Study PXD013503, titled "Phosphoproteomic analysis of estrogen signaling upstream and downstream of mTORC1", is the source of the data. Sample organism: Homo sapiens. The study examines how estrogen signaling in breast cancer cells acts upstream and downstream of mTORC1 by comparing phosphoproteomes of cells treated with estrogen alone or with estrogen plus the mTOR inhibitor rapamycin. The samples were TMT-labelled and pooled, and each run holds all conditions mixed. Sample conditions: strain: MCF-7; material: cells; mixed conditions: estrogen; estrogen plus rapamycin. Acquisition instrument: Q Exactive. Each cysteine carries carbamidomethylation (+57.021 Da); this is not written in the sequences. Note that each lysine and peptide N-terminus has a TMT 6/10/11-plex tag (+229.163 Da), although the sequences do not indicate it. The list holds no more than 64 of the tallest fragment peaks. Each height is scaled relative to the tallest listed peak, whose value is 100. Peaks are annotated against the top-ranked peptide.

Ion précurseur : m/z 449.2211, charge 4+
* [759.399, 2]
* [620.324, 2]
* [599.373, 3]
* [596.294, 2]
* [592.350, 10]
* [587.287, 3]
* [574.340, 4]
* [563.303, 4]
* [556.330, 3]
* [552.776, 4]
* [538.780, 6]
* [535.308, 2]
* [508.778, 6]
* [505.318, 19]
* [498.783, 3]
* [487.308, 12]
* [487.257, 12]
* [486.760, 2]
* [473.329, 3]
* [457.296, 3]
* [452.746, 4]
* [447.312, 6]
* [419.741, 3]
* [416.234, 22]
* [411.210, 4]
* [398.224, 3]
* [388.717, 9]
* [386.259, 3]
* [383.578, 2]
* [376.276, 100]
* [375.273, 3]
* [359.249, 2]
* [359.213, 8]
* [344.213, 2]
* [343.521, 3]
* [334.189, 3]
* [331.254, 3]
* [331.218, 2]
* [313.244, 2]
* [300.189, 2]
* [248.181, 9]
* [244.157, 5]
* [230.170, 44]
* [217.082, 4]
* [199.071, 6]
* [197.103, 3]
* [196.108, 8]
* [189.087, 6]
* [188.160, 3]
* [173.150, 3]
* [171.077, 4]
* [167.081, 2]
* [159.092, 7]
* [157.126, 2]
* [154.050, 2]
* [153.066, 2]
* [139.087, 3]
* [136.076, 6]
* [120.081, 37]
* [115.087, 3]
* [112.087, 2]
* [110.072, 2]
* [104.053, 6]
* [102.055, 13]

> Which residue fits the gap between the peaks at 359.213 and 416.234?
Difference 57.021, in line with glycine (G) (residue mass 57.021).

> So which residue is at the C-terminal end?
Lysine, K.

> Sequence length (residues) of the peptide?
The peptide is 11 residues long.

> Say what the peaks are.
immonium E	102.055
immonium M	104.053
immonium R-NH3	112.087
immonium F	120.081
internal SE-CO	189.087
internal SE-H2O	199.071
internal SE	217.082
tag ion	230.170
y2-H2O++	244.157
a1+	331.218
b1+	359.213
y1-NH3+	359.249
y1+	376.276
b5++	388.717
b2-H2O+	398.224
b2+	416.234
b6++	452.746
b7-H3PO4++	487.257
y2-H2O+	487.308
y2+	505.318
a3+	535.308
b8-H3PO4++	552.776
b3+	563.303
y3-H2O+	574.340
y3+	592.350
b9-H3PO4++	596.294
b4+	620.324
b5-NH3+	759.399

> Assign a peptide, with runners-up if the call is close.
EGFGRQS(ph)MSEK
Match confidence: 98%
Other possibilities: none in contention

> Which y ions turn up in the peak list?
y1, y2 and y3.